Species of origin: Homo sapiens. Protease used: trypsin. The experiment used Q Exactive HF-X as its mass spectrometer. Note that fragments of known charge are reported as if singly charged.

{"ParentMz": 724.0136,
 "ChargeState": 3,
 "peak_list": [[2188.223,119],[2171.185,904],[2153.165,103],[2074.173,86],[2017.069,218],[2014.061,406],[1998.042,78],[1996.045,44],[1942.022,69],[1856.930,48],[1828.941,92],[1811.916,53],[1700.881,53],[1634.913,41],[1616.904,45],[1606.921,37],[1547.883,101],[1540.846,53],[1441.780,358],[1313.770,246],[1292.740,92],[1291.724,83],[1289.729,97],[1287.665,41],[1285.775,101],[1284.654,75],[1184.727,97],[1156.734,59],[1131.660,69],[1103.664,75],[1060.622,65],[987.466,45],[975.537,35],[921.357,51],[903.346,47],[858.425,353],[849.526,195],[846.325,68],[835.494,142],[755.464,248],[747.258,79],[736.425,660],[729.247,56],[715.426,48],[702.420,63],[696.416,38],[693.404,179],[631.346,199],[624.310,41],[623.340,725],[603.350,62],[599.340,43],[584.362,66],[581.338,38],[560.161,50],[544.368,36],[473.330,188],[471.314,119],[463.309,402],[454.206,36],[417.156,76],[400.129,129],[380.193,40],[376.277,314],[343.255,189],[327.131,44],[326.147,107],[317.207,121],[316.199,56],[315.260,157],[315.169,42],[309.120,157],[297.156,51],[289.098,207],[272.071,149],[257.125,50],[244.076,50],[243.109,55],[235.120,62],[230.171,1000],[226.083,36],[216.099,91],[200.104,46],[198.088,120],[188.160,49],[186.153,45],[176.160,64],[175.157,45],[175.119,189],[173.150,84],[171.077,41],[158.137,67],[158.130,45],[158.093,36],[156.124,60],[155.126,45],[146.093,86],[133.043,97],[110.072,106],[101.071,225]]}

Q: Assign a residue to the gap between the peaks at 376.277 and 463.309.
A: The two peaks differ by 87.032; this matches serine (S), residue mass 87.032.

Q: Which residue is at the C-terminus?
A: Lysine [K].

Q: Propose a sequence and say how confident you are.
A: QC(cam)QC(cam)TSVGAQNTVIC(cam)SK(tmt)
Estimated confidence: 99%

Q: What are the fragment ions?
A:
376.277: y1
463.309: y2
623.340: y3
736.425: y4
835.494: y5
289.098: b2
417.156: b3
921.357: b8
272.071: b2-17
400.129: b3-17
560.161: b4-17
747.258: b6-18
846.325: b7-18
903.346: b8-18
101.071: a1
257.125: int. GAQ
297.156: int. NTV-18
315.169: int. NTV
133.043: immonium C(cam)
230.171: tag ion

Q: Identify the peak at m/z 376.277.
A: m/z 376.277: y1, the last residue (K), charge 1+.